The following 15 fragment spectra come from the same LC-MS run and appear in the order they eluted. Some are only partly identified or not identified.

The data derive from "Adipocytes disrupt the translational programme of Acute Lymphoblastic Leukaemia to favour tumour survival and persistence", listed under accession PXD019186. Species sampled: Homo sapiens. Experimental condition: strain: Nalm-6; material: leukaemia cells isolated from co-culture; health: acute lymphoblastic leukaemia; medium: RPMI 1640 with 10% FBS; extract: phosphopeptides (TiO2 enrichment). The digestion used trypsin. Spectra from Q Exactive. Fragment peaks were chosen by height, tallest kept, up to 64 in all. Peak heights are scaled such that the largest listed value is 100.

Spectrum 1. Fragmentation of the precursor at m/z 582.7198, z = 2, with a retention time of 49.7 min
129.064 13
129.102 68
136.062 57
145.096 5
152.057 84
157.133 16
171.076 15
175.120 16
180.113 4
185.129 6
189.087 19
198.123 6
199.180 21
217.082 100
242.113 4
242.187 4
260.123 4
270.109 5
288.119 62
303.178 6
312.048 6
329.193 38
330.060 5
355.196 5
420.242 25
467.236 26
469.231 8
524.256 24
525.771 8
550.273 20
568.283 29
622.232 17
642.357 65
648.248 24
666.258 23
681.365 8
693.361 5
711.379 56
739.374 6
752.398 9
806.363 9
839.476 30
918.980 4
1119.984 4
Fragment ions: y1+ +R = 175.120, y3+ +PG = 329.193, b2+ +TD = 217.082, b3+ +A = 288.119, y6-H3PO4+ = 666.258, b3-H2O+ = 270.109, a2+ = 189.087, a3+ = 260.123
Call: TDALT[Phospho]SS[Phospho]PGR, probability 55%; or TDALTS[Phospho]S[Phospho]PGR, probability 25%; or TDALT[Phospho]S[Phospho]SPGR, probability 15%
The peaks do not settle the modification site.

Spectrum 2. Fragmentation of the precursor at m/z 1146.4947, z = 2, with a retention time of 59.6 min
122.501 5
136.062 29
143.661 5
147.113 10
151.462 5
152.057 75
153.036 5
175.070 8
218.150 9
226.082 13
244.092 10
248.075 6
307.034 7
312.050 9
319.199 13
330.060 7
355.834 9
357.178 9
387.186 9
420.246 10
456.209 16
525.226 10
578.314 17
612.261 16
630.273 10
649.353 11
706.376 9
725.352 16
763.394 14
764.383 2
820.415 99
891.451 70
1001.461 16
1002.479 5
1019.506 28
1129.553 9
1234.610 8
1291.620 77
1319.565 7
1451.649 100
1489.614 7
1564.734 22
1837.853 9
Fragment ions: y1+ +K = 147.113, y2+ +A = 218.150, y3+ +T = 319.199, y4+ +T = 420.246, y6+ +GT = 578.314, y7+ +A = 649.353, y8+ +G = 706.376, y9+ +G = 763.394, y10+ +G = 820.415, y11+ +A = 891.451, y12+ +Q = 1019.506, y14+ +SQ = 1234.610, y15+ +G = 1291.620, y16+ +C[Carbamidomethyl] = 1451.649, y17+ +I = 1564.734, y20+ +SGE = 1837.853, b2+ +SS = 175.070, y12-NH3+ = 1002.479, y13-H2O+ = 1129.553, b3-H3PO4+ = 244.092, b4-H3PO4+ = 357.178, b7-H3PO4+ = 630.273, internal ISGE = 387.186
Call: SSS[Phospho]ISGEIC[Carbamidomethyl]GSQQAGGGAGTTTAK, probability 50%; or SSSIS[Phospho]GEIC[Carbamidomethyl]GSQQAGGGAGTTTAK, probability 30%; or SS[Phospho]SISGEIC[Carbamidomethyl]GSQQAGGGAGTTTAK, probability 10%; or S[Phospho]SSISGEIC[Carbamidomethyl]GSQQAGGGAGTTTAK, probability 5%
The peaks do not settle the modification site.

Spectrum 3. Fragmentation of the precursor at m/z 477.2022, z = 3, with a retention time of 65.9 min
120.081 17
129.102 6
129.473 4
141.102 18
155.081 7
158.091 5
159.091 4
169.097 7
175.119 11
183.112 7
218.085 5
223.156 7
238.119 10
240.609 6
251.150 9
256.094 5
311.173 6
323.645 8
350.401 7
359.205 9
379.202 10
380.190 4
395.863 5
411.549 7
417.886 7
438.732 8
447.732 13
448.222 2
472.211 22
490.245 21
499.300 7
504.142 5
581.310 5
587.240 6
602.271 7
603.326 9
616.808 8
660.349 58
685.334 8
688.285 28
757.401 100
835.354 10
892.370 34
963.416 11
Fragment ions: y1+ +R = 175.119, y3+ +C[Carbamidomethyl]H = 472.211, y4+ +D = 587.240, y5+ +T = 688.285, y6+ +F = 835.354, y7+ +G = 892.370, y8+ +A = 963.416, y1-NH3+ = 158.091, b2-H3PO4+ = 169.097, immonium F = 120.081
Call: VS[Phospho]SLAGFTDC[Carbamidomethyl]HR, probability 80%; or VSS[Phospho]LAGFTDC[Carbamidomethyl]HR, probability 15%
The peaks do not settle the modification site.

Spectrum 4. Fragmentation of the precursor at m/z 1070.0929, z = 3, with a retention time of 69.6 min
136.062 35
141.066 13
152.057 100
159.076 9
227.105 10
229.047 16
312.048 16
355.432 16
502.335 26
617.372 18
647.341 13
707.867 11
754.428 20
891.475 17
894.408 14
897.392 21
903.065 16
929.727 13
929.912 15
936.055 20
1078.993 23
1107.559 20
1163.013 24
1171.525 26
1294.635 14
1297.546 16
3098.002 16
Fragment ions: y4+ = 502.335, y5+ +D = 617.372, y6+ +H = 754.428, y7+ +H = 891.475, y9+ +SE = 1107.559, y11++ +SV = 647.341, b2+ +GT = 159.076, y19-H3PO4++ = 1078.993, b2-H2O+ = 141.066
Call: GTEPS[Phospho]TDGETS[Phospho]EAESNYSVSEHHDTILR, probability 20%; or GTEPS[Phospho]TDGETSEAES[Phospho]NYSVSEHHDTILR, probability 20%; or GTEPS[Phospho]TDGET[Phospho]SEAESNYSVSEHHDTILR, probability 10%; or GTEPST[Phospho]DGETS[Phospho]EAESNYSVSEHHDTILR, probability 5%
The peaks do not settle the modification site.

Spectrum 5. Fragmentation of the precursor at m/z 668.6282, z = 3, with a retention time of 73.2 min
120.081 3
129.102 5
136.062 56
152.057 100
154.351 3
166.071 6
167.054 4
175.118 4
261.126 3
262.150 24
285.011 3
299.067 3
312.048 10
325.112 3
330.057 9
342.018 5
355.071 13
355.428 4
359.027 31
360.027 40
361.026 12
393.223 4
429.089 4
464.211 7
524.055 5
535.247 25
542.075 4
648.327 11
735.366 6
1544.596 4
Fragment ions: y1+ +R = 175.118, y2+ +S = 262.150, y4+ +SD = 464.211, y5+ +A = 535.247, y6+ +L = 648.327, y7+ +S = 735.366, b4+ = 393.223, a2+ = 129.102, immonium F = 120.081
Call: GVHVSFTTGS[Phospho]TDSLASDSR, probability 25%; or GVHVS[Phospho]FTTGSTDSLASDSR, probability 20%; or GVHVSFTTGST[Phospho]DSLASDSR, probability 15%; or GVHVSFT[Phospho]TGSTDSLASDSR, probability 15%
The peaks do not settle the modification site.

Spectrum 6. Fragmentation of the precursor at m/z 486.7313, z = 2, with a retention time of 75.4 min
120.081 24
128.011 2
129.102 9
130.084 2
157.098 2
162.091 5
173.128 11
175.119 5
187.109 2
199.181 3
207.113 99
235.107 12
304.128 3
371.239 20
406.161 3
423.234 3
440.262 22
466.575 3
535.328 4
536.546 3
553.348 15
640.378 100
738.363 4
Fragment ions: y1+ +R = 175.119, y3+ +PV = 371.239, y6+ +SIS[Phospho] = 738.363, b2+ +SF = 235.107, y4-H3PO4+ = 440.262, y5-H3PO4+ = 553.348, y6-H3PO4+ = 640.378, b3-H2O+ = 304.128, a2+ = 207.113, immonium F = 120.081
Call: SFSIS[Phospho]PVR, probability 98%

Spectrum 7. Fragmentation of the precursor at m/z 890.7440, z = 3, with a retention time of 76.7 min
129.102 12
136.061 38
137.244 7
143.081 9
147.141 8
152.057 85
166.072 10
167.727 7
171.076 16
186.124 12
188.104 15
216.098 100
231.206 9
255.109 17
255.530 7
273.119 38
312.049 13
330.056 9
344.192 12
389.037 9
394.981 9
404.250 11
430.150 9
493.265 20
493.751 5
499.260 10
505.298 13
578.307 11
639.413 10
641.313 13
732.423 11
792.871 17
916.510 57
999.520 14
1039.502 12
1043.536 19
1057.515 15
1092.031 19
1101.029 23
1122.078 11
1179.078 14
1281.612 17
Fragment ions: y4+ = 404.250, y5+ +T = 505.298, y7+ +NL = 732.423, y9+ +PS = 916.510, y12+ +PTS[Phospho] = 1281.612, y12++ = 641.313, b2+ +NT = 216.098, b3+ +G = 273.119, y1-H2O+ = 129.102, y10-H3PO4++ = 493.265, y21-H3PO4++ = 1057.515, y22-H3PO4++ = 1101.029, y24-H3PO4++ = 1179.078, b3-H2O+ = 255.109, a2+ = 188.104
Call: NTGVSPASRPS[Phospho]PGTPTS[Phospho]PSNLTSGLK, probability 60%; or NTGVSPASRPSPGT[Phospho]PTS[Phospho]PSNLTSGLK, probability 10%; or NTGVSPAS[Phospho]RPSPGTPTS[Phospho]PSNLTSGLK, probability 10%
The peaks do not settle the modification site.

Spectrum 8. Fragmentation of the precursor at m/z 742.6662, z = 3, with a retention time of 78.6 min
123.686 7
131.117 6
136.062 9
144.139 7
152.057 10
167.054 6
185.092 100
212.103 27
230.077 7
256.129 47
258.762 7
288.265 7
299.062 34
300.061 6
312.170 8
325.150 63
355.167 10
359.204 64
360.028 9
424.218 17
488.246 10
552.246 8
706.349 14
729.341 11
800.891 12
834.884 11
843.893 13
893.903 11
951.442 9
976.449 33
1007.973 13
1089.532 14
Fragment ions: y3+ +PSR = 359.204, y4+ +E = 488.246, y6+ +FA = 706.349, b2+ +[Acetyl]-AA = 185.092, b3+ +A = 256.129, y9-H3PO4+ = 976.449, y10-H3PO4+ = 1089.532, y14-H3PO4++ = 729.341, y17-H3PO4++ = 843.893, y21-H3PO4++ = 1007.973, b4-H2O+ = 325.150, b5-H2O+ = 424.218
Call: [Acetyl]-AAASVSAASGSHLSNS[Phospho]FAEPSR, probability 65%; or [Acetyl]-AAASVSAASGSHLS[Phospho]NSFAEPSR, probability 25%
The peaks do not settle the modification site.

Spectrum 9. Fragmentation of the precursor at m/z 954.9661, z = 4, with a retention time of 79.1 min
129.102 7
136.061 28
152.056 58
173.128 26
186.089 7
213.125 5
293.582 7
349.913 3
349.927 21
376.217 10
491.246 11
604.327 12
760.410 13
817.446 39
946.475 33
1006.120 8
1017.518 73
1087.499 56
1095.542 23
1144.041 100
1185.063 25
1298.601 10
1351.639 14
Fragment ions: y4+ = 376.217, y5+ +D = 491.246, y6+ +L = 604.327, y8+ +GV = 760.410, y9+ +G = 817.446, y10+ +E = 946.475, y11+ +A = 1017.518, b22++ = 1087.499, b23++ +I = 1144.041, y1-H2O+ = 129.102, b14-H3PO4+ = 1298.601, a2+ = 173.128, internal QG = 186.089
Call: SLDGAAAVDSADRS[Phospho]PRPTSAPAITQGQVAEGGVLDASAK, probability 45%; or SLDGAAAVDSADRSPRPTS[Phospho]APAITQGQVAEGGVLDASAK, probability 15%; or S[Phospho]LDGAAAVDSADRSPRPTSAPAITQGQVAEGGVLDASAK, probability 10%; or SLDGAAAVDS[Phospho]ADRSPRPTSAPAITQGQVAEGGVLDASAK, probability 10%
The peaks do not settle the modification site.

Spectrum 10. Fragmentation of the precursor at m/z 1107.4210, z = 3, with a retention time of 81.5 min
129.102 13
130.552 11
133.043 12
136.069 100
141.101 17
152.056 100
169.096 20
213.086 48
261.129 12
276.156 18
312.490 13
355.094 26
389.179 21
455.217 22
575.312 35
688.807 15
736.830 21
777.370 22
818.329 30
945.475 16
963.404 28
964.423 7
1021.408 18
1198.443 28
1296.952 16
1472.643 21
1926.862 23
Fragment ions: y2+ +EK = 276.156, y5+ +GNK = 575.312, y7+ +SD = 777.370, b2+ +AP = 169.096, b7+ = 818.329, b10+ +GYC[Carbamidomethyl] = 1198.443, y1-H2O+ = 129.102, a2+ = 141.101, internal PYQ = 389.179, immonium C(cam) = 133.043
Call: APYQENDGYC[Carbamidomethyl]PDLELS[Phospho]DS[Phospho]EAESDGNKEK, probability 40%; or APYQENDGY[Phospho]C[Carbamidomethyl]PDLELSDS[Phospho]EAESDGNKEK, probability 10%; or APYQENDGY[Phospho]C[Carbamidomethyl]PDLELS[Phospho]DSEAESDGNKEK, probability 5%
The peaks do not settle the modification site.

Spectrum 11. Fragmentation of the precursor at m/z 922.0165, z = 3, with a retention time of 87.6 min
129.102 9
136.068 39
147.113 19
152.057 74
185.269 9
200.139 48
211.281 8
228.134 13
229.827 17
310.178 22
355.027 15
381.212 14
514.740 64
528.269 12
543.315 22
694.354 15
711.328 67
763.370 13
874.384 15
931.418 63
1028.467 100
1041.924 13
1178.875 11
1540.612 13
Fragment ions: y1+ +K = 147.113, y2+ +Y = 310.178, y3+ +A = 381.212, y6+ +SQD = 711.328, y7+ +Y = 874.384, y8+ +G = 931.418, y9+ +P = 1028.467, y9++ = 514.740, b2+ +NL = 228.134, b6+ = 694.354, y1-H2O+ = 129.102, b7-H3PO4+ = 763.370, a2+ = 200.139
Call: NLEHLSS[Phospho]FS[Phospho]SDEDDPGYSQDAYK, probability 30%; or NLEHLSS[Phospho]FSS[Phospho]DEDDPGYSQDAYK, probability 30%; or NLEHLSSFS[Phospho]S[Phospho]DEDDPGYSQDAYK, probability 20%
The peaks do not settle the modification site.

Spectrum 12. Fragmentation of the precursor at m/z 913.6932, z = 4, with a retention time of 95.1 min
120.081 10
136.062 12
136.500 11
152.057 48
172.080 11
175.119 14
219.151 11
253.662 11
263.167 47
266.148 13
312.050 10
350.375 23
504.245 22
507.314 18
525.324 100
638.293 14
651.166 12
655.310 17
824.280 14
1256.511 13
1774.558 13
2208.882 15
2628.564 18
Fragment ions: y1+ +R = 175.119, y4+ +PPR = 525.324, y4++ = 263.167, b11+ = 1256.511, y4-H2O+ = 507.314, b2-H2O++ = 120.081, b6-H3PO4+ = 655.310, internal PPA = 266.148, internal PPPPD = 504.245
Call: KQDAET[Phospho]PPPPDPPAPETLLAPPPLPST[Phospho]PDPPRR, probability 35%; or KQDAET[Phospho]PPPPDPPAPETLLAPPPLPS[Phospho]TPDPPRR, probability 15%; or KQDAET[Phospho]PPPPDPPAPET[Phospho]LLAPPPLPSTPDPPRR, probability 5%
The peaks do not settle the modification site.

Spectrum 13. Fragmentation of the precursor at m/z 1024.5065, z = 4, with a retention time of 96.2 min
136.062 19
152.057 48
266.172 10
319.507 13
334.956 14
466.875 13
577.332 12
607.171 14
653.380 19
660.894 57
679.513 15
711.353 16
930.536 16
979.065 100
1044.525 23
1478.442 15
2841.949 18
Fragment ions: y12++ = 660.894, y17++ = 930.536, y18++ +P = 979.065, b10+ = 1044.525
Call: RGPLSQNGSFGPS[Phospho]PVSGGEC[Carbamidomethyl]SPPLTVEPPVRPLSATLNR, probability 25%; or RGPLSQNGSFGPSPVSGGEC[Carbamidomethyl]S[Phospho]PPLTVEPPVRPLSATLNR, probability 25%; or RGPLSQNGSFGPSPVS[Phospho]GGEC[Carbamidomethyl]SPPLTVEPPVRPLSATLNR, probability 5%
The peaks do not settle the modification site.

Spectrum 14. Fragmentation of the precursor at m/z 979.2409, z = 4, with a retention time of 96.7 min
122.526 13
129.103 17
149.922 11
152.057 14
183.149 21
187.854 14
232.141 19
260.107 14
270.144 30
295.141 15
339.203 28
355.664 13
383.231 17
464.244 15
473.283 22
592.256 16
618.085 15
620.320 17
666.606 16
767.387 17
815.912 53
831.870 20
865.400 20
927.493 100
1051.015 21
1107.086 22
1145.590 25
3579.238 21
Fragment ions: y2+ +GR = 232.141, y4+ +QL = 473.283, y8+ = 927.493, y8++ = 464.244, b3+ +TAP = 270.144, b4+ +L = 383.231, y14-H3PO4++ = 767.387, y15-H3PO4++ = 815.912, b12-NH3+ = 1145.590, internal QM = 260.107, internal PLQ = 339.203
Call: TAPLPPASQTTPLQMALNGKPAPPPQSQS[Phospho]PEVEQLGR, probability 40%; or TAPLPPASQTTPLQMALNGKPAPPPQS[Phospho]QSPEVEQLGR, probability 20%
The peaks do not settle the modification site.

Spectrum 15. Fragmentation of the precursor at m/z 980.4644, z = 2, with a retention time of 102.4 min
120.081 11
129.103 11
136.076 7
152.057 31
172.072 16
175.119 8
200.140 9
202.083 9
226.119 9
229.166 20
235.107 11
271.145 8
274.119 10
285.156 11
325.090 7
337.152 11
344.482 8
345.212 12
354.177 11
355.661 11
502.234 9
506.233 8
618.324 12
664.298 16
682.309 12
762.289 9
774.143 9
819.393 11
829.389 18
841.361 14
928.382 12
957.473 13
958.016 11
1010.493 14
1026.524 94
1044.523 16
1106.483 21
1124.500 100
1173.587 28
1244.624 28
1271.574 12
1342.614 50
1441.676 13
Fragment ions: y3+ +PTK = 345.212, y8+ = 928.382, y10+ +PV = 1124.500, y11+ +F = 1271.574, y12+ +A = 1342.614, y13+ +V = 1441.676, b2+ +GN = 172.072, b3+ +I = 285.156, b6+ +SFV = 618.324, y1-H2O+ = 129.103, y10-H3PO4+ = 1026.524, y10-H2O+ = 1106.483, y11-H3PO4+ = 1173.587, y12-H3PO4+ = 1244.624, y15-H2O++ = 829.389, b4-H2O+ = 354.177, b5-NH3+ = 502.234, internal SN = 202.083, internal SF = 235.107, immonium F = 120.081
Call: GNISFVAFPVSNTNS[Phospho]PTK, probability 85%; or GNISFVAFPVSNT[Phospho]NSPTK, probability 10%
The peaks do not settle the modification site.